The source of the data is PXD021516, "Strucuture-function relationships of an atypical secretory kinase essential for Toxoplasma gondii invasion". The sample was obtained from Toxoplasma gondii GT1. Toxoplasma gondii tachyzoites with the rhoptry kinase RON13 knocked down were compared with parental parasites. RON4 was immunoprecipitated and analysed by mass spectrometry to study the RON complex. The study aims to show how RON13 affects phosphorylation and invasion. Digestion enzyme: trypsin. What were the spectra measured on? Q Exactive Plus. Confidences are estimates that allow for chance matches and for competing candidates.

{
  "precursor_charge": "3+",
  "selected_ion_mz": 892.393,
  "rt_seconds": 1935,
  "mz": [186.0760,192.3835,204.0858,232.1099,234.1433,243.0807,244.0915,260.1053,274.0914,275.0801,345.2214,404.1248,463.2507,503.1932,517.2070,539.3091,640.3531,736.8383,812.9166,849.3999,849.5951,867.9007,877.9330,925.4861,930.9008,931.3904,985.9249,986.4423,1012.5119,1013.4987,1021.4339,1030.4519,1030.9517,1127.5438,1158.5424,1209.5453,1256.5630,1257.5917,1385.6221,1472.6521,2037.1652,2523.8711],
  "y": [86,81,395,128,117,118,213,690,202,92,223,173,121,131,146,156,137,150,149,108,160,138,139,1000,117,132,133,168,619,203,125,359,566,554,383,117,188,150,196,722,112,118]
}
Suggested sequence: VC(cam)NELAQEC(cam)VSEEDSPSTTGHGLR
Conf.: confident
Monoisotopic mass: 2674.1599 Da | Explained intensity: 69% | Protein: Orotidine 5'-phosphate decarboxylase (TGGT1_259690, S7UY68) | Residues: 199-222 | Observed mass: 2674.157 Da | Stretches of unproven order: V1-C2, N3-E4, A6-Q7, E8-V10, P16-T18, G20-H21, G22-R24
Ion assignments: 232.11 = a2+, 244.09 = int NE, 260.11 = b2+, 275.08 = int C(cam)N, 345.22 = y3+, 404.12 = int C(cam)NE, 463.25 = y9++, 503.19 = b4+, 517.21 = int C(cam)NEL, 539.31 = y5+, 640.35 = y6+, 736.84 = y14++, 925.49 = y9+, 930.90 = y17++, 985.92 = y18-H2O++, 1012.51 = y10+, 1021.43 = y19-H2O++, 1030.45 = y19++, 1030.95 = y19++ isotope, 1127.54 = y11+, 1256.56 = y12+, 1385.62 = y13+, 1472.65 = y14+